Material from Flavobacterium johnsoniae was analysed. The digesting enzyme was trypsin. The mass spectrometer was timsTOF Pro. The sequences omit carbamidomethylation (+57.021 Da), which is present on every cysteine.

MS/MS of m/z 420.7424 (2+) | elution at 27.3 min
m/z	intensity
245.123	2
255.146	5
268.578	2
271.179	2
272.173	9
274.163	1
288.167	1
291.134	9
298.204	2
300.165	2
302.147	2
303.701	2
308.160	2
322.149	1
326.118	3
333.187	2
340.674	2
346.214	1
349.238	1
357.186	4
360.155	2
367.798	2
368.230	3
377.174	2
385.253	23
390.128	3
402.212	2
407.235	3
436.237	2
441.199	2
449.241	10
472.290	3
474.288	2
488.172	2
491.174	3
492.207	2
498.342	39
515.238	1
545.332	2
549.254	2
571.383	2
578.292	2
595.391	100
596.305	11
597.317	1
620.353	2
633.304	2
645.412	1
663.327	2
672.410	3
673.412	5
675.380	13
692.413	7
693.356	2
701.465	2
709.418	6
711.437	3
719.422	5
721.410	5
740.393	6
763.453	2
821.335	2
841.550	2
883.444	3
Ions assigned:
* 272.173 = y2+ +PR
* 385.253 = y3+ +I
* 498.342 = y4+ +I
* 595.391 = y5+ +P
* 298.204 = y5++
* 255.146 = y2-NH3+
* 368.230 = y3-NH3+
* 692.413 = y6-NH3+
* 326.118 = b3-NH3+
Possible identities: {"MNPIIPR": 0.99}
Mods: none | Molecular formula: C37H65N11O9S | Bonds covered: 4 of 6 | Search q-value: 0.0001 | Measured neutral mass: 839.470 Da | Stretches of unproven order: M1-N2, P6-R7